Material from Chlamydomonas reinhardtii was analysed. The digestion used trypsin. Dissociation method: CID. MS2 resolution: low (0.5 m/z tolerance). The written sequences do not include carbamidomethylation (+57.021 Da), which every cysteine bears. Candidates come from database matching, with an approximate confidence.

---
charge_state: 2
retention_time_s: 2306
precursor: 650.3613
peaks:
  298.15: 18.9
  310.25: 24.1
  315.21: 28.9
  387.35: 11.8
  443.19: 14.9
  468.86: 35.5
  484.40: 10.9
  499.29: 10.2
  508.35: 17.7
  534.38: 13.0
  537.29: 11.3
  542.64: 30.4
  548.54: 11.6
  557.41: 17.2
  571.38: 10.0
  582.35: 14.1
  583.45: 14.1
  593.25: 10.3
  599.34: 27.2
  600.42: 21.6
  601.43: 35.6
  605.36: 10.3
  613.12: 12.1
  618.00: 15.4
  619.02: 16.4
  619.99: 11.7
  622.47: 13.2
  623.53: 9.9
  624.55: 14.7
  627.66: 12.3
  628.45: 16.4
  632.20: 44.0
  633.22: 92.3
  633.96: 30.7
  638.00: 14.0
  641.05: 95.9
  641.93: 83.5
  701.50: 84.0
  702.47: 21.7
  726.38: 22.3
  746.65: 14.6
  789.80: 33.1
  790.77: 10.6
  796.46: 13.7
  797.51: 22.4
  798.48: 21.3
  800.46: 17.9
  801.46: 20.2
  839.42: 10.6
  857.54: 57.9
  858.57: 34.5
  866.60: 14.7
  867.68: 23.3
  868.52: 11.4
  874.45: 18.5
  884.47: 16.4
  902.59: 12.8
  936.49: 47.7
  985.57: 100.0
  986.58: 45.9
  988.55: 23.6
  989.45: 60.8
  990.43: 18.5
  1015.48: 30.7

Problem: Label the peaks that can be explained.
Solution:
387.35 y3 +LVR
557.41 y5 +AV
701.50 y7 +GS
800.46 y8 +V
857.54 y9 +G
985.57 y10 +Q
315.21 b2 +WQ
443.19 b3 +Q
599.34 b5 +GV
298.15 b2-NH3
582.35 b5-NH3
726.38 b7-NH3
796.46 b8-H2O
571.38 a5
641.05 precursor-H2O++
702.47 y7 13C
858.57 y9 13C
986.58 y10 13C

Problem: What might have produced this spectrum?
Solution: WQQGVGSAVLVR
Estimated confidence: 99%